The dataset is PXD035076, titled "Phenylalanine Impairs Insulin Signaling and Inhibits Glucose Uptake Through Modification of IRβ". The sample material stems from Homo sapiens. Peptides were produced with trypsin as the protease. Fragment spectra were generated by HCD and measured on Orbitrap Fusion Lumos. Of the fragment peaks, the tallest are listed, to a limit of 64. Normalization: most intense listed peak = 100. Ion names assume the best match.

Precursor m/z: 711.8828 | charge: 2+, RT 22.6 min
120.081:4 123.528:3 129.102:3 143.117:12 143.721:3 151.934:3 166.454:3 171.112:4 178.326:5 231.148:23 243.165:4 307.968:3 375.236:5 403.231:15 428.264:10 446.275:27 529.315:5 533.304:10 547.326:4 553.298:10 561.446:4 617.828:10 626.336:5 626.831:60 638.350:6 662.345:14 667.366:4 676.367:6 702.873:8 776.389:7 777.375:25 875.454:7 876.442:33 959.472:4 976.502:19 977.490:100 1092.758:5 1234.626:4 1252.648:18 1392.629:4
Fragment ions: y3 = 375.236, y4-H2O = 428.264, y4 = 446.275, y5-H2O = 529.315, y5 = 547.326, y6 = 676.367, precursor-H2O++ = 702.873, b8 = 876.442, b9-H2O = 959.472, b9 = 977.490
Candidate: KLSMSSIETASLR
Certainty: probable
PTMs: none
Formula: C59H107N17O21S
Matched intensity: 41%
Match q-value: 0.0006
Neutral mass: 1421.751 Da
Residues the ladder does not order: K1-I7, S11-R13